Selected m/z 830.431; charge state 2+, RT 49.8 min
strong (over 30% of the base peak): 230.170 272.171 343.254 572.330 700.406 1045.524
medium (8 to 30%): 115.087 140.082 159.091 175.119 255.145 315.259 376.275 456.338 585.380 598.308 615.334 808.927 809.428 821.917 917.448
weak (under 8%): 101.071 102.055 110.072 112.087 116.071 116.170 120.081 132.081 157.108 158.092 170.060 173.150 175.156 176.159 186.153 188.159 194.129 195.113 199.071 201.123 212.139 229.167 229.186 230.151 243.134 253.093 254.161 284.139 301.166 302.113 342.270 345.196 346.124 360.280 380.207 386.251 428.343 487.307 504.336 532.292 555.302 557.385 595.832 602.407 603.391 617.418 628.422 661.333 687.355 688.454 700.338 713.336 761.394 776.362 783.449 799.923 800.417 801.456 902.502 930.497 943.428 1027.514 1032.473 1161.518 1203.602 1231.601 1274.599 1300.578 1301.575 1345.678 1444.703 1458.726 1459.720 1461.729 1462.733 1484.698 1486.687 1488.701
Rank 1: [+229.1629]-LIEDTEDWR[+0.9840]PR
Conf.: 0.90
Next best: -
Elemental formula: C70[13C]4H115N18[15N]O24 | Theoretical neutral mass: 1658.8467 Da | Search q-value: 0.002 | Protein match: PDZ and LIM domain protein 5 (Pdlim5, Q8CI51) | Position in protein: 264-274 | Observed mass: 1658.847 Da | Order taken from the database: none
Fragment annotation:
m/z 102.055: imm(E)
m/z 112.087: imm(R-NH3)
m/z 157.108: y1-H2O+
m/z 158.092: y1-NH3+
m/z 159.091: imm(W)
m/z 175.119: y1+
m/z 230.170: intact tag
m/z 243.134: int(IE)
m/z 254.161: y2-H2O+
m/z 255.145: y2-NH3+
m/z 272.171: y2+
m/z 302.113: int(DW)
m/z 315.259: a1+
m/z 343.254: b1+
m/z 346.124: int(EDT)
m/z 428.343: a2+
m/z 456.338: b2+
m/z 557.385: a3+
m/z 585.380: b3+
m/z 598.308: y4-NH3+
m/z 615.334: y4+
m/z 700.406: b4+
m/z 713.336: y5-NH3+
m/z 783.449: b5-H2O+
m/z 801.456: b5+
m/z 821.917: prec-NH3++
m/z 902.502: a6+
m/z 930.497: b6+
m/z 943.428: y7-NH3+
m/z 1027.514: b7-H2O+
m/z 1045.524: b7+
m/z 1203.602: a8+
m/z 1231.601: b8+
m/z 1300.578: y10-NH3+
m/z 1301.575: y10-NH3+ 13C

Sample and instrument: Source species: Mus musculus. Sample details: strain: C57BL/6 background; material: tibialis anterior muscle; health: mixed: healthy and Duchenne muscular dystrophy models; time: 16 weeks of age; multiplexed genotypes: wild type, mdx, mdx52 (3 mice each); fraction: IEF fraction 10. Peptides were produced with trypsin as the protease. The spectra come from Q Exactive, and fragmentation was by HCD.